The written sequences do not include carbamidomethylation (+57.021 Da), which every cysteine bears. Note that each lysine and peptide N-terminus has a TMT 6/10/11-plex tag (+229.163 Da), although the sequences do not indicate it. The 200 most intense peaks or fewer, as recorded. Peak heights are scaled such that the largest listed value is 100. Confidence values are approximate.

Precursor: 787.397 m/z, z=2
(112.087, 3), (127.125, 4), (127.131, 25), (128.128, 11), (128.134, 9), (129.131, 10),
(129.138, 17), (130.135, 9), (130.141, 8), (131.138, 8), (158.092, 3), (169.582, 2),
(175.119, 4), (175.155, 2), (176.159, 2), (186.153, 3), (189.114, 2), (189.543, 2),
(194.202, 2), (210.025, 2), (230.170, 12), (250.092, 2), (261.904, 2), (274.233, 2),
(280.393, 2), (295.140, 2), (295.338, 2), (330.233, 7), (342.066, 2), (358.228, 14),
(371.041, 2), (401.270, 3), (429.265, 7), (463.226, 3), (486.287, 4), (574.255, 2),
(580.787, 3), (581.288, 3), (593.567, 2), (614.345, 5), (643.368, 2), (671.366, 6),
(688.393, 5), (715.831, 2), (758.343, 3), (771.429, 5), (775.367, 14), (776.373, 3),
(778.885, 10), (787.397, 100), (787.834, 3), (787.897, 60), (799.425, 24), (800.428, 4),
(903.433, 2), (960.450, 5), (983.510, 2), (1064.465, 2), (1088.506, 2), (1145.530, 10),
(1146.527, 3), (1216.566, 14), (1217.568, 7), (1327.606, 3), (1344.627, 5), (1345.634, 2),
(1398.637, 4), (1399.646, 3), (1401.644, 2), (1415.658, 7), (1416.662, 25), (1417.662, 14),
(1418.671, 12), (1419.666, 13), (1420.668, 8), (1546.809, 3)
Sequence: QAGQGQPSQSGSGR [99%]
Calculated mass: 1572.7807 Da
Intensity explained: 74%
Protein match: Filaggrin-2 (Flg2, Q2VIS4)
Taxon: Mus musculus
Specificity: one end was not made by the enzyme
Stretches of unproven order: P7-S8, S10-G13
Assigned peaks: 787.397 -> parent²⁺, 787.897 -> parent²⁺ iso1, 127.131 -> tag reporter, 799.425 -> b6, 129.138 -> tag reporter, 775.367 -> y8, 1216.566 -> y13, 358.228 -> b1, 230.170 -> cleaved tag, 128.128 -> tag reporter, 1145.530 -> y12, 778.885 -> parent-NH3²⁺, 129.131 -> tag reporter, 130.135 -> tag reporter, 128.134 -> tag reporter, 130.141 -> tag reporter, 131.138 -> tag reporter, 429.265 -> b2, 330.233 -> a1, 1217.568 -> y13 iso1, 671.366 -> b5, 960.450 -> y10, 771.429 -> a6, 614.345 -> b4, 175.119 -> y1, 800.428 -> b6 iso1, 486.287 -> b3, 127.125 -> tag reporter, 758.343 -> y8-NH3, 776.373 -> y8 iso1, 112.087 -> imm R-NH3, 463.226 -> y5, 158.092 -> y1-NH3, 401.270 -> a2, 1146.527 -> y12 iso1, 1088.506 -> y11, 983.510 -> b8, 903.433 -> y9, 574.255 -> y6-NH3, 643.368 -> a5

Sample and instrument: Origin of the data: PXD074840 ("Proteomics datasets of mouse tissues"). Sample: Mus musculus. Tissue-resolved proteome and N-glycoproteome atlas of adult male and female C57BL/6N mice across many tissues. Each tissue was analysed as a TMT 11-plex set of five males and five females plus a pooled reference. Sample conditions: strain: C57BL/6N; sex: male and female mixed in TMT set. The peptides come from proteins digested with trypsin. Acquisition details: instrument Orbitrap Exploris 240, fragmentation HCD.